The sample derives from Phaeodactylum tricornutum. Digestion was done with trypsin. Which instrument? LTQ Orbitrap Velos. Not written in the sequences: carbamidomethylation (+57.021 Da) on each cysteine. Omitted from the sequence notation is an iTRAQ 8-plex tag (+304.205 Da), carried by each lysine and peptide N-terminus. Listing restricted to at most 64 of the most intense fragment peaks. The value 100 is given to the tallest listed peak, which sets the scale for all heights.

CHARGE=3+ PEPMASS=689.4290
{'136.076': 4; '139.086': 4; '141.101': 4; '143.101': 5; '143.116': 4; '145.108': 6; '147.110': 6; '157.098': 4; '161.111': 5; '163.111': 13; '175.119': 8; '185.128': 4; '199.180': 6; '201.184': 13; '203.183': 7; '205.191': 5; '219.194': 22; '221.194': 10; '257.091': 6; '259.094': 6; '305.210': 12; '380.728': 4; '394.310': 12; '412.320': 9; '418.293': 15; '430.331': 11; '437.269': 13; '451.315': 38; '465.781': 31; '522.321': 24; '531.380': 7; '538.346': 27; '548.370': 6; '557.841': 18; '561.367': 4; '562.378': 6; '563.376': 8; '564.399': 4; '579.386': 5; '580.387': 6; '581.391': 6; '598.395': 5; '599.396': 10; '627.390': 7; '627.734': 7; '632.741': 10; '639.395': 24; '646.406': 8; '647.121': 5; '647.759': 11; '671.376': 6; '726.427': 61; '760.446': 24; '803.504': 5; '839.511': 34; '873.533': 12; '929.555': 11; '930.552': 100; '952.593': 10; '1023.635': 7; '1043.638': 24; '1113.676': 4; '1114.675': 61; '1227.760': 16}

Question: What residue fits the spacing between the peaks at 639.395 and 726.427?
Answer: Observed 87.032, residue mass 87.032, matched to serine (S).

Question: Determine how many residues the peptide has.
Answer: Number of residues: 14.

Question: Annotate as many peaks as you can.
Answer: 185.128 (int IA) | 305.210 (cleaved tag) | 418.293 (b1) | 451.315 (y1) | 531.380 (b2) | 538.346 (y2) | 639.395 (y3) | 646.406 (b3) | 726.427 (y4) | 760.446 (b4) | 839.511 (y5) | 873.533 (b5) | 930.552 (b6) | 952.593 (y6) | 1023.635 (y7) | 1043.638 (b7) | 1114.675 (b8) | 1227.760 (b9)

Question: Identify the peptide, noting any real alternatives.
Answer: ILDNLGIAIISTSK (99%)

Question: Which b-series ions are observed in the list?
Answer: b1, b2, b3, b4, b5, b6, b7, b8 and b9.

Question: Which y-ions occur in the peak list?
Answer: y1, y2, y3, y4, y5, y6 and y7.